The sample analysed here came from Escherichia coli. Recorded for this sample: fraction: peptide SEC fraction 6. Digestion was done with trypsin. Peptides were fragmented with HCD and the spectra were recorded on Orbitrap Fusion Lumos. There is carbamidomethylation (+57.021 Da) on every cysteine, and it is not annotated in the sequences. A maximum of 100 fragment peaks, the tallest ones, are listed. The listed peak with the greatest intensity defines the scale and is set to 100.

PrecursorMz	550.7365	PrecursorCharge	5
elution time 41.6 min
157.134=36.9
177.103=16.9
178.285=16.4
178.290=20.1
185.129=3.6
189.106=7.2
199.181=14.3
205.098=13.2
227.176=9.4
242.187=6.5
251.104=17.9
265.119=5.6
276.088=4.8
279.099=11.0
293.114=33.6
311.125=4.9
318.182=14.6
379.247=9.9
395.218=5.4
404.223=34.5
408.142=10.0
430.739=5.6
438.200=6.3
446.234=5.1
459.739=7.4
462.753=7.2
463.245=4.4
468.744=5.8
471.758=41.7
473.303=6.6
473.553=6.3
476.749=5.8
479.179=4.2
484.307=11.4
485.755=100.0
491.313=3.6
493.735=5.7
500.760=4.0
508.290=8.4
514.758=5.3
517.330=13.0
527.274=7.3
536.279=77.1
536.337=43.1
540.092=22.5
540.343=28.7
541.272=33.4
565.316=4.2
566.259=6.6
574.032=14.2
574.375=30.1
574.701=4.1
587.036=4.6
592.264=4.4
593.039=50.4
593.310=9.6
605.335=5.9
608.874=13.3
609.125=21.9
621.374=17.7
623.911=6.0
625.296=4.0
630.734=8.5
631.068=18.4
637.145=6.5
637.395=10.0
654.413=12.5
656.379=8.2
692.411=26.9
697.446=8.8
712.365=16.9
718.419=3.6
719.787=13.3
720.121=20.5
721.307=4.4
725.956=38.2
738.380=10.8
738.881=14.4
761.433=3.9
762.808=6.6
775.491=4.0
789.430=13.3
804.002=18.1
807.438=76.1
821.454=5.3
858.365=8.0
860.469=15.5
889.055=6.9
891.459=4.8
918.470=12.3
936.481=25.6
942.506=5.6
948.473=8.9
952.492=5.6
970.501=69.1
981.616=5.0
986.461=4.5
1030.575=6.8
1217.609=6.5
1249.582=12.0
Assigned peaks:
177.103 → a2
205.098 → b2
318.182 → b3
484.307 → y13+++
517.330 → y14+++
536.337 → y15+++
565.316 → a6
574.032 → y16+++
574.375 → y10++
593.039 → y17+++
593.310 → b6
623.911 → y11++
630.734 → y18+++
631.068 → y18+++ iso1
654.413 → y19+++
697.446 → y12++
719.787 → y21+++
720.121 → y21+++ iso1
725.956 → y13++
761.433 → a8
775.491 → y14++
789.430 → b8
804.002 → y15++
860.469 → b9
889.055 → y17++
1030.575 → b11
Call: GFLFGAPVALGLGVGFVPVRKPGKLPR
Estimated confidence: 99%
Lower-ranked matches: nothing close
Elemental formula: C133H213N35O28
Calculated mass: 2748.6319 Da
Intensity explained: 28%
Backbone bonds with an ion: 13 of 26
Species: Escherichia coli
Observed mass: 2748.646 Da